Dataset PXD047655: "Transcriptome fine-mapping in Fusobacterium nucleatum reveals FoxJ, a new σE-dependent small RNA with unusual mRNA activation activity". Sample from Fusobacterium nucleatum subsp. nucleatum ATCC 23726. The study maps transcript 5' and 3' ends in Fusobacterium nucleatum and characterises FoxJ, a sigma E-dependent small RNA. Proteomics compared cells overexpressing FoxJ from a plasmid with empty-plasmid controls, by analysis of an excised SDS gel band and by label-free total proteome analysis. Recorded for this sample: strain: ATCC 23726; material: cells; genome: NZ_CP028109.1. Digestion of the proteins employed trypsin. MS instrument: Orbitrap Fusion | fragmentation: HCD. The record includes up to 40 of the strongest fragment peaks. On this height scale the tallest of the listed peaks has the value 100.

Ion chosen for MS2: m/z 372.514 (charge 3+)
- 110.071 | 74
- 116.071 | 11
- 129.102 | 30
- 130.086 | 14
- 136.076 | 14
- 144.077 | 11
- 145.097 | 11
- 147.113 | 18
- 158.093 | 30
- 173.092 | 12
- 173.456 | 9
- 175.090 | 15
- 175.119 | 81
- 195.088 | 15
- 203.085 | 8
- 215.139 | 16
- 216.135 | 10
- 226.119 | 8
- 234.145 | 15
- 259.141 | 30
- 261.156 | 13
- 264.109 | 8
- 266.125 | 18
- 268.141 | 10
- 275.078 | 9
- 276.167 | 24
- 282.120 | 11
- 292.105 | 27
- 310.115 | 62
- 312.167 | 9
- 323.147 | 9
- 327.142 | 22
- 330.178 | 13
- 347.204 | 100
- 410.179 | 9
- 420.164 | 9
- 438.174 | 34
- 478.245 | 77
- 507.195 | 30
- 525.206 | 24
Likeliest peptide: DGHQSLMATR
Match confidence: 99%
Formula: C44H74N16O16S
Calculated mass: 1114.5189 Da
Cleavages seen: 7 of 9
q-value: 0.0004
Protein: HMGL-like protein (oadA, D5RB19)
Protein positions: 13-22
Organism: Fusobacterium nucleatum
Residues the ladder does not order: D1-H3
Fragment matches: 347.204 (y(3)) | 175.119 (y(1)) | 478.245 (y(4)) | 110.071 (imm H) | 310.115 (b(3)) | 438.174 (b(4)) | 259.141 (y(2)-NH3) | 507.195 (b(5)-H2O) | 158.093 (y(1)-NH3) | 292.105 (b(3)-H2O) | 276.167 (y(2)) | 525.206 (b(5)) | 266.125 (int(HQ)) | 175.090 (int(MA-CO)) | 195.088 (int(GH)) | 330.178 (y(3)-NH3) | 173.092 (int(AT)) | 282.120 (a(3)) | 145.097 (int(AT-CO)) | 323.147 (int(GHQ)) | 410.179 (a(4)) | 420.164 (b(4)-H2O) | 203.085 (int(MA))